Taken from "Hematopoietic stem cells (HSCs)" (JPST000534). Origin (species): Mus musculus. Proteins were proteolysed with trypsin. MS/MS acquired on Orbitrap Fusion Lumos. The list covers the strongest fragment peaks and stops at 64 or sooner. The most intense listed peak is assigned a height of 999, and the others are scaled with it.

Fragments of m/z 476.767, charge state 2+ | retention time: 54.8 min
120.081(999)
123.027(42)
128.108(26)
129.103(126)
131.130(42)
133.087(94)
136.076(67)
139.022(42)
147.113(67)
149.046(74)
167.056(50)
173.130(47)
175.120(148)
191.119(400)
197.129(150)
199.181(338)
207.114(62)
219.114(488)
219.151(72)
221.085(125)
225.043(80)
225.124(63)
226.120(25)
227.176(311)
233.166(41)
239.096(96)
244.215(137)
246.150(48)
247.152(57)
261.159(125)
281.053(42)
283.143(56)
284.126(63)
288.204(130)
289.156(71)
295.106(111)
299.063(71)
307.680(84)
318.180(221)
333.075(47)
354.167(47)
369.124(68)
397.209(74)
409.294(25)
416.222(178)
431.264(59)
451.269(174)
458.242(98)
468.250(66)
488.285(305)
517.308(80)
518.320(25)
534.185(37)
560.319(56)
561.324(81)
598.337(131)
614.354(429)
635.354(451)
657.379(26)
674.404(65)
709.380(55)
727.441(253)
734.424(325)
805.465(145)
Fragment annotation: 147.113 y(1)+ +K; 261.159 y(2)+ +N; 431.264 y(4)+ +LG; 488.285 y(5)+ +G; 734.424 y(7)+ +VF; 805.465 y(8)+ +A; 219.114 b(2)+ +FA; 318.180 b(3)+ +V; 635.354 b(6)+ +FGL; 129.103 y(1)-H2O+; 191.119 a(2)+; 120.081 imm(F)
Top hit: FAVFGLGNK
Match probability: 0.99
Other candidates: none close
Calculated monoisotopic mass: 951.5178 Da; Share of listed intensity explained: 43%; Bond coverage: 8 of 8; Protein match: NADPH--cytochrome P450 reductase (Por, P37040); Location: 168-176; Precursor neutral mass: 951.519 Da; Order not fixed by the main ion series: none